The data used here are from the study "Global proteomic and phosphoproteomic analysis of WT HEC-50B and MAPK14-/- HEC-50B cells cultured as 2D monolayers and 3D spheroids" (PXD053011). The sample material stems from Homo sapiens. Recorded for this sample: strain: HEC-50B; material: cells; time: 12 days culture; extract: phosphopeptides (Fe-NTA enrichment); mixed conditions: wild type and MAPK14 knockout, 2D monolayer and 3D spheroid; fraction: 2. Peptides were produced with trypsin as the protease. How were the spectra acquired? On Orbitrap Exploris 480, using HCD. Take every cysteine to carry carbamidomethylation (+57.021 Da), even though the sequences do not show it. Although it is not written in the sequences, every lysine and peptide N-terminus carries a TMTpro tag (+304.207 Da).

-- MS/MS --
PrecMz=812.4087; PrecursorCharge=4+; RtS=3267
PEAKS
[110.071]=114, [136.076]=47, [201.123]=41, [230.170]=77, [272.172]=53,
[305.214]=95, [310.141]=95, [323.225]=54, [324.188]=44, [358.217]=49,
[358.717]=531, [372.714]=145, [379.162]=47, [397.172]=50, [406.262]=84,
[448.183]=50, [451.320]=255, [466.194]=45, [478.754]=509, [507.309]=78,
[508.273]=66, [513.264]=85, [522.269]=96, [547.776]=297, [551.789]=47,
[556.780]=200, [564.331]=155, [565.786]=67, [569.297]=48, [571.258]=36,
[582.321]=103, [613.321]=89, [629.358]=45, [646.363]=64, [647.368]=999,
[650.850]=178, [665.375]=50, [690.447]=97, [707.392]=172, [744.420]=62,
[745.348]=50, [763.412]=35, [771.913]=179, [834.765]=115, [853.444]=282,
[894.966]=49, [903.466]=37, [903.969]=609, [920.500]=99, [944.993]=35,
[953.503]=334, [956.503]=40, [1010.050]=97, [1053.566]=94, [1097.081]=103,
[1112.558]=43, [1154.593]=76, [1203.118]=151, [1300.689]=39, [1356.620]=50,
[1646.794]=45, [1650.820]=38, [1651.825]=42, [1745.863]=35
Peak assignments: b4-H3PO4 at 647.368, y12^2 at 903.969, y13^2 at 953.503, y11^2 at 853.444, y1 at 451.320, y10^2 at 771.913, y8^2 at 650.850, y9^2 at 707.392, b3 at 564.331, y18^2 at 1203.118, y19^3 at 834.765, imm(H) at 110.071, y16^2 at 1097.081, y7^2 at 582.321, y5 at 920.500, y14^2 at 1010.050, cleaved tag at 305.214, PPD internal at 310.141, y15^2 at 1053.566, b1 at 406.262, b2 at 507.309, y17^2 at 1154.593, b5-H3PO4 at 744.420, PPDS internal at 397.172, b4 at 745.348, y12-H2O^2 at 894.966, y11^3 at 569.297, imm(Y) at 136.076, SL internal at 201.123, b7-H3PO4 at 956.503, y8 at 1300.689, y5-NH3 at 903.466, y13-NH3^2 at 944.993
Top candidate: TTGT[Phospho]PPDSSLVTYELHSRPEQDK
Estimated probability: 0.99
Mods: phosphorylation on T4
Calculated mass: 3245.6102 Da
Precursor error: -1.4 ppm
Measured neutral mass: 3245.606 Da